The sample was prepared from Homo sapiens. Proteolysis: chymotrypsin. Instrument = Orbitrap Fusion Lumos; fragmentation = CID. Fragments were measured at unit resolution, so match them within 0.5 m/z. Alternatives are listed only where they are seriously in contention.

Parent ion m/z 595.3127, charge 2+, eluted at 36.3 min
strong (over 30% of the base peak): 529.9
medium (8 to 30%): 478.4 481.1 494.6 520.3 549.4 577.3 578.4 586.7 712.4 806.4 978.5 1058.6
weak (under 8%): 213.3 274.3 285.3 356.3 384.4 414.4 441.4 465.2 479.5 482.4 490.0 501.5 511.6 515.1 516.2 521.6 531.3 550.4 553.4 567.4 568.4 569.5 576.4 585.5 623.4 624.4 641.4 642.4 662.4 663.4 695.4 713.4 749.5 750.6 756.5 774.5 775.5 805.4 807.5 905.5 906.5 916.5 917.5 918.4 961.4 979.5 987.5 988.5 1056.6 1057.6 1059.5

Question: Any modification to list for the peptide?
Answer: Yes. Modification entry: oxidation on M10.

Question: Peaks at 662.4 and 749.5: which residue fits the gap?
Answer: Peak-to-peak difference 87.1; matches serine (S), residue mass 87.0.

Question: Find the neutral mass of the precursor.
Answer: Applying (m/z − 1.00728) × 2 yields 1188.611 Da.

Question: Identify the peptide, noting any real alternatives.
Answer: GLNVGSLAGM(+15.99)AAL
Conf.: almost certain
Runners-up: none

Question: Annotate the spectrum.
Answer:
m/z 274.3: y3
m/z 285.3: b3
m/z 356.3: a4
m/z 384.4: b4
m/z 441.4: b5
m/z 478.4: y5
m/z 479.5: y5 iso1
m/z 531.3: y6-H2O
m/z 549.4: y6
m/z 550.4: y6 iso1
m/z 586.7: p-H2O^2+
m/z 623.4: b7-H2O
m/z 624.4: b7-NH3
m/z 641.4: b7
m/z 642.4: b7 iso1
m/z 662.4: y7
m/z 663.4: y7 iso1
m/z 695.4: b8-NH3
m/z 712.4: b8
m/z 713.4: b8 iso1
m/z 749.5: y8
m/z 750.6: y8 iso1
m/z 806.4: y9
m/z 807.5: y9 iso1
m/z 905.5: y10
m/z 906.5: y10 iso1
m/z 916.5: b10
m/z 917.5: b10 iso1
m/z 987.5: b11
m/z 988.5: b11 iso1
m/z 1058.6: b12
m/z 1059.5: b12 iso1

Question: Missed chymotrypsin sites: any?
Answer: 2 altogether: after L2 and L7.

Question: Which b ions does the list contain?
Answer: b3, b4, b5, b7, b8, b10, b11 and b12.